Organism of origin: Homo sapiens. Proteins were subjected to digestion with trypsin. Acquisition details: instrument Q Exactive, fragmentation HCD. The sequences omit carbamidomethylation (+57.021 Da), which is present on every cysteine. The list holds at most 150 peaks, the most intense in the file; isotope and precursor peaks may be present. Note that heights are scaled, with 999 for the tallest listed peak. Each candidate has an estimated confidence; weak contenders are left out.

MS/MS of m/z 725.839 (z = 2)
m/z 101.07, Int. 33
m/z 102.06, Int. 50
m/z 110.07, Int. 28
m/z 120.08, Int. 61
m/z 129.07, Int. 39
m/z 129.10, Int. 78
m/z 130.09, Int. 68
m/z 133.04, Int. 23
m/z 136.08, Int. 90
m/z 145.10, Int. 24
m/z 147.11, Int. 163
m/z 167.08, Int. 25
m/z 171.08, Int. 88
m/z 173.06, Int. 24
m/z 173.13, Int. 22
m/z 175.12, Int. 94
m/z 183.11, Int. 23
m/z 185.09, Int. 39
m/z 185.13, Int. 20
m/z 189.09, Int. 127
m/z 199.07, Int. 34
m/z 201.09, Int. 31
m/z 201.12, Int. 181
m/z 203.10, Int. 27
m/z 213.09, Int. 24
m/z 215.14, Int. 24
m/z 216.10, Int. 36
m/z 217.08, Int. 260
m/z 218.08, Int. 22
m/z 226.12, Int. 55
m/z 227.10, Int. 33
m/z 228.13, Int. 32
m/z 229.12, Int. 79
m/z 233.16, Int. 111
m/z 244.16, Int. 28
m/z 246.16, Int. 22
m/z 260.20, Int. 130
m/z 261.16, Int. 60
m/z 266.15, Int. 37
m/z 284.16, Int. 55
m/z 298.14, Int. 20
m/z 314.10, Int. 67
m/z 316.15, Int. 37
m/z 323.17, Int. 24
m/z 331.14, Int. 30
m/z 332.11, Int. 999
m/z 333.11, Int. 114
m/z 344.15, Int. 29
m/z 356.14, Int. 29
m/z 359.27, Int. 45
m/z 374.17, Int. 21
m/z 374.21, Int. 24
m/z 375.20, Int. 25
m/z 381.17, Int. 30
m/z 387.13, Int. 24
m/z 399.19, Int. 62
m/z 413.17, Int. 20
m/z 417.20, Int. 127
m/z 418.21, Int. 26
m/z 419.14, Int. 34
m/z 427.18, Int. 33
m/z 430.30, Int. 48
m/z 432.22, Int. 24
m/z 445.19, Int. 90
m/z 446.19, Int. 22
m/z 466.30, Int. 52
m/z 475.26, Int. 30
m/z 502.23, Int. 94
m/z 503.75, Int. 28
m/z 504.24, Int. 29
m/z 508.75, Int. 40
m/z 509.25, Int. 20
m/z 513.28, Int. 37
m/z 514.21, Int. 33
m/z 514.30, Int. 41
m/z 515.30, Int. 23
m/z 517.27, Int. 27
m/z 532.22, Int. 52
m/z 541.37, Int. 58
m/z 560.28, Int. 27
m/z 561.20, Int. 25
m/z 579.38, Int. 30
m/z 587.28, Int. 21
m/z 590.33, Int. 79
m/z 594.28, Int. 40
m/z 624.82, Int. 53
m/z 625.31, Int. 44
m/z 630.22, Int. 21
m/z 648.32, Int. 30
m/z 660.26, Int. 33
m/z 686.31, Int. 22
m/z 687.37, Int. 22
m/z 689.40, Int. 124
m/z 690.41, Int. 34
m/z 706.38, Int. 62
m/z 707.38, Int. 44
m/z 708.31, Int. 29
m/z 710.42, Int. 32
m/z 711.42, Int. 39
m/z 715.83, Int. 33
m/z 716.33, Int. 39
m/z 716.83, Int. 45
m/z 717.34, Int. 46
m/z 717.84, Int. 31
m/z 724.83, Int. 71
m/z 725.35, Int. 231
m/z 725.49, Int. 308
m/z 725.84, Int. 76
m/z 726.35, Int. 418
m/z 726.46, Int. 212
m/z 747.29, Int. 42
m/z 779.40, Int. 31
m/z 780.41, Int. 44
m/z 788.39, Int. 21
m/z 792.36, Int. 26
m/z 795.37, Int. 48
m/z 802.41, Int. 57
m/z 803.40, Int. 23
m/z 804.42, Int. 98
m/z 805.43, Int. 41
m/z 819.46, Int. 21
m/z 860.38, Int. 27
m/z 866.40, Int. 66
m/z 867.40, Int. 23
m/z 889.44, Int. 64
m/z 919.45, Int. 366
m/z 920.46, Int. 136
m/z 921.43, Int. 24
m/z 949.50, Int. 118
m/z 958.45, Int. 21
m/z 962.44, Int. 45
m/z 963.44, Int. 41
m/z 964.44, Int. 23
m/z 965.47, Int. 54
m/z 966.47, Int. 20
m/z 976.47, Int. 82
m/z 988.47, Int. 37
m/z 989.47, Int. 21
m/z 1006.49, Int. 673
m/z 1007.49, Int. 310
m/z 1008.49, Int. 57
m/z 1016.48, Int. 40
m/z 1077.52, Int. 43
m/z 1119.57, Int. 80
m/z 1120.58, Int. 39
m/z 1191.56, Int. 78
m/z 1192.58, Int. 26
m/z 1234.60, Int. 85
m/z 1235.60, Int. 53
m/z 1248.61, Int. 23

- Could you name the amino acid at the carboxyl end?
  Lysine (K).

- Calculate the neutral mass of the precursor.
  With 1.00728 as the proton mass, (m/z − 1.00728) × 2 = 1449.663 Da.

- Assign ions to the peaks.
  147.11 (y1), 260.20 (y2), 359.27 (y3), 430.30 (y4), 590.33 (y5), 689.40 (y6), 804.42 (y7), 919.45 (y8), 1006.49 (y9), 503.75 (y9²⁺), 1119.57 (y10), 1234.60 (y11), 217.08 (b2), 332.11 (b3), 445.19 (b4), 532.22 (b5), 129.10 (y1-H2O), 130.09 (y1-NH3), 988.47 (y9-H2O), 199.07 (b2-H2O), 314.10 (b3-H2O), 427.18 (b4-H2O), 514.21 (b5-H2O), 630.22 (b6-NH3), 189.09 (a2), 417.20 (a4), 716.83 (prec-H2O²⁺), 725.84 (prec²⁺), 173.13 (int(LS-CO)), 183.11 (int(LS-H2O)), 201.12 (int(LS)), 229.12 (int(DL)), 298.14 (int(DLS-H2O)), 316.15 (int(DLS)), 331.14 (int(VCA)), 344.15 (int(DDL)), 133.04 (Imm-C(cam)), 218.08 (b2 isotope), 333.11 (b3 isotope), 418.21 (a4 isotope), 446.19 (b4 isotope), 690.41 (y6 isotope), 717.34 (prec-H2O²⁺ isotope), 717.84 (prec-H2O²⁺ 2nd isotope), 805.43 (y7 isotope), 920.46 (y8 isotope), 989.47 (y9-H2O isotope), 1007.49 (y9 isotope), 1008.49 (y9 2nd isotope), 1120.58 (y10 isotope), 1235.60 (y11 isotope)

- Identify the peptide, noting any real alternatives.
  * TDDLSN[Deamidated]DVCAVLK (99%)

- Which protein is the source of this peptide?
  Serine/threonine-protein kinase N2 (PKN2, Q16513), residues 386 to 398.